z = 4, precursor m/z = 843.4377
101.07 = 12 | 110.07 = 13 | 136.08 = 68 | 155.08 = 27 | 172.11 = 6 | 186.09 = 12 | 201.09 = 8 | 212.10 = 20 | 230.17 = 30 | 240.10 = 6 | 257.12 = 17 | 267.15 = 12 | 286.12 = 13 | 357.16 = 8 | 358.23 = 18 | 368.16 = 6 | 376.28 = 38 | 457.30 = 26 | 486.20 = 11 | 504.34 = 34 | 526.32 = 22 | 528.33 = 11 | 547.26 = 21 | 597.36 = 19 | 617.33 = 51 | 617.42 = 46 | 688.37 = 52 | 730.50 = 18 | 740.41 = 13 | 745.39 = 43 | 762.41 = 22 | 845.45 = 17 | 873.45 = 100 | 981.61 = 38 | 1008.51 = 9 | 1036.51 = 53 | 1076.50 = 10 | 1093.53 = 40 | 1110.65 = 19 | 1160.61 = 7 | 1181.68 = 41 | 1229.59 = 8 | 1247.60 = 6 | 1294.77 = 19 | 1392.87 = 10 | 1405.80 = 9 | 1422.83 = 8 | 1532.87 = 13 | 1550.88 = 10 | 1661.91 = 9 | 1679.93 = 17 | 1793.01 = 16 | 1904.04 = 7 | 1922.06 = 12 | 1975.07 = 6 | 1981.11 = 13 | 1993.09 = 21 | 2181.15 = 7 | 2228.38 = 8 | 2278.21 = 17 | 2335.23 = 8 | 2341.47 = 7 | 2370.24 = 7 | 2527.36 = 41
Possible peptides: {"[+229.1629]-QVC[+57.0215]AGQYGPGMAELEQQIAEHNILQK[+229.1629]": "99%"}
Elemental formula: C140[13C]8H238N38[15N]2O45S2
Precursor mass error: +0.0 ppm
Matched intensity: 82%
Backbone bonds with an ion: 24 of 25
Protein: Envoplakin (EVPL, Q92817)
Protein's organism: Homo sapiens
Measured neutral mass: 3369.722 Da
Ion assignments: 376.28: y1, 504.34: y2, 617.42: y3, 730.50: y4, 981.61: y6, 1110.65: y7, 1181.68: y8, 1294.77: y9, 1422.83: y10, 1550.88: y11, 1679.93: y12, 1793.01: y13, 1922.06: y14, 1993.09: y15, 2181.15: y17, 2278.21: y18, 2335.23: y19, 358.23: b1, 457.30: b2, 617.33: b3, 688.37: b4, 745.39: b5, 873.45: b6, 1036.51: b7, 1093.53: b8, 1247.60: b10, 1405.80: y10-NH3, 1532.87: y11-H2O, 1661.91: y12-H2O, 1904.04: y14-H2O, 1975.07: y15-H2O, 1076.50: b8-NH3, 1229.59: b10-H2O, 845.45: a6, 1008.51: a7, 155.08: int(GP), 186.09: int(GQ), 201.09: int(AE), 212.10: int(GPG), 257.12: int(QQ), 286.12: int(PGM), 357.16: int(PGMA), 486.20: int(PGMAE), 101.07: imm. Q, 110.07: imm. H, 136.08: imm. Y, 230.17: intact tag

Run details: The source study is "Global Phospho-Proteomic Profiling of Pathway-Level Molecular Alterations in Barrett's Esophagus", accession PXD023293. Sampled organism(s): Homo sapiens. Recorded for this sample: material: esophageal biopsy; multiplexed: Barrett's esophagus, paired adjacent normal and non-Barrett's control biopsies. Digestion was done with trypsin. Acquisition instrument: Q Exactive HF-X. Peaks come from MaxQuant's processed lists, in which most multiply charged fragments are given as 1+.